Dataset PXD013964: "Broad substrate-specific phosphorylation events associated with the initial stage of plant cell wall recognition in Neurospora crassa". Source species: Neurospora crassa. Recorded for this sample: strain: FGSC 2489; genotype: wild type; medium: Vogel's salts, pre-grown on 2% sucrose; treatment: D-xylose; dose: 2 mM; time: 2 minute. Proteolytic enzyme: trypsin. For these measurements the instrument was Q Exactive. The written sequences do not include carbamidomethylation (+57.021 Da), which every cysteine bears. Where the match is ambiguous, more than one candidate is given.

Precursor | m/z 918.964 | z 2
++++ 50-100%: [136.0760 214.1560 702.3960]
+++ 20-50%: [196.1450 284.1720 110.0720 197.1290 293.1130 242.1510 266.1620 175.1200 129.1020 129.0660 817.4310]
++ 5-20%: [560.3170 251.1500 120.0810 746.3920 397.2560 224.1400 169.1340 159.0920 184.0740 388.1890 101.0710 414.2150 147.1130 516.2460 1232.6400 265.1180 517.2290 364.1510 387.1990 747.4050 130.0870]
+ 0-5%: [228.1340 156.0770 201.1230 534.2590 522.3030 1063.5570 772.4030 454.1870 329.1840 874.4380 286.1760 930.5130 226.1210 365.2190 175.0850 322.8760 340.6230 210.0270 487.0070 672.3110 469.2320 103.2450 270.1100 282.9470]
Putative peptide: QIYEASNTLAWYLHK
Assignment confidence: 99%
Calculated mass: 1835.9206 Da | Cleavages seen: 10 of 14 | Source protein: Alpha-aminoadipate reductase (lys-3, Q1K933) | Residues: 55-69 | Precursor neutral mass: 1835.913 Da | Stretches of unproven order: Q1-I2, Y3-E4, S6-T8
Peaks accounted for:
136.0760: immonium Y
214.1560: a2
284.1720: y2
110.0720: immonium H
293.1130: YE internal
242.1510: b2
266.1620: y2-H2O
129.1020: y1-H2O
817.4310: y6
560.3170: y4
251.1500: LH internal
746.3920: y5
397.2560: y3
224.1400: b2-H2O
159.0920: immonium W
388.1890: b3-NH3
101.0710: a1
414.2150: YLH internal
147.1130: y1
516.2460: b4-H2O
1232.6400: y10
265.1180: YE-CO internal
517.2290: b4-NH3
364.1510: YEA internal
387.1990: b3-H2O
130.0870: y1-NH3
534.2590: b4
329.1840: NTL internal
286.1760: TLA internal
930.5130: y7